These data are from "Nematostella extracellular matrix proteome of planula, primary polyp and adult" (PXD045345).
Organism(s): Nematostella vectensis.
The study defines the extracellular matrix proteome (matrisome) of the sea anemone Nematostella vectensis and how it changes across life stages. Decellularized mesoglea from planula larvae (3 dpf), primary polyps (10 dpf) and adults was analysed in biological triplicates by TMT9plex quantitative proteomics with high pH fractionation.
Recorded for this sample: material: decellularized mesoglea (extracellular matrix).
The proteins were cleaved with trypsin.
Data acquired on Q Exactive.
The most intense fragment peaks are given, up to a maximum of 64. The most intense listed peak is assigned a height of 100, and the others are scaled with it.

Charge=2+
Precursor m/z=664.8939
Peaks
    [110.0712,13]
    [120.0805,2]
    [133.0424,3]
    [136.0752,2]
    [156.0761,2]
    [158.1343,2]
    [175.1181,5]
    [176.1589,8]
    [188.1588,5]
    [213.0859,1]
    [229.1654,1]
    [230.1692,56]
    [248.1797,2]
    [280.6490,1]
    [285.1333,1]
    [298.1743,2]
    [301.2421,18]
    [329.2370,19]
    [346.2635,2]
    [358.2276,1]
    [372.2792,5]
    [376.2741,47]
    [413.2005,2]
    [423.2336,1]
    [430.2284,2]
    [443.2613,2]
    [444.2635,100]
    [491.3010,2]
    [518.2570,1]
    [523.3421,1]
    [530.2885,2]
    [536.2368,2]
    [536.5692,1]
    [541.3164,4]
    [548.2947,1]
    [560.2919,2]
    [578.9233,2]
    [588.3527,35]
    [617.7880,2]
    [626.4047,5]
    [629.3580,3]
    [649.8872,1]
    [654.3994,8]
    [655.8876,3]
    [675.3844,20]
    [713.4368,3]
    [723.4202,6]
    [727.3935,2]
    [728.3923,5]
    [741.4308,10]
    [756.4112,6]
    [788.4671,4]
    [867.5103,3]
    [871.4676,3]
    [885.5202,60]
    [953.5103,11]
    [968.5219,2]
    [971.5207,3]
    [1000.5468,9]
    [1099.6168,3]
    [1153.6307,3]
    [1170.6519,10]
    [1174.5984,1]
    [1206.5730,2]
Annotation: y1 +K[TMT6plex] = 376.2741; y2 +D = 491.3010; y3 +P = 588.3527; y4 +S = 675.3844; y5 +L = 788.4671; y6 +P = 885.5202; y6^2+ = 443.2613; y7 +D = 1000.5468; b1 +[TMT6plex]-V = 329.2370; b2 +D = 444.2635; b3 +P = 541.3164; b4 +L = 654.3994; b5 +S = 741.4308; b7 +PD = 953.5103; y6-18 = 867.5103; b5-18 = 723.4202; a1 = 301.2421; a4 = 626.4047; a5 = 713.4368; precursor-18^2+ = 655.8876; int. DP = 213.0859; int. PLS = 298.1743; int. DPLS = 413.2005; tag ion = 230.1692
Proposed sequence: [TMT6plex]-VDPLSPDK[TMT6plex] (confidence 99%)
Theoretical neutral mass: 1327.7753 Da
Backbone bonds with an ion: 7 of 7